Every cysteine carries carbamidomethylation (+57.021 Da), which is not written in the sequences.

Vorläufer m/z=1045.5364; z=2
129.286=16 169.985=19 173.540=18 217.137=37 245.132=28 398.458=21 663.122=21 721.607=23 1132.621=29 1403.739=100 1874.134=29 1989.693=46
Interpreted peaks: 1132.621 -> y11, 1403.739 -> y14 +GDV, 245.132 -> b2 +ML, 217.137 -> a2
Candidates, best first:
#1 MLVDDIGDVTVTNDGATILK [low]
Observed mass: 2089.058 Da

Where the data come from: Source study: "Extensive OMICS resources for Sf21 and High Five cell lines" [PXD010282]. Species listed for the study: Spodoptera frugiperda and Trichoplusia ni. Recorded for this sample: strain: High Five; material: cells; extract: tryptic peptides, high pH reversed-phase prefractionated; method: MaxQuant Andromeda peak list, HCD FTMS. Enzymatic digestion was performed using trypsin. Fragment m/z values are singly charged equivalents where a charge could be assigned, and as recorded otherwise.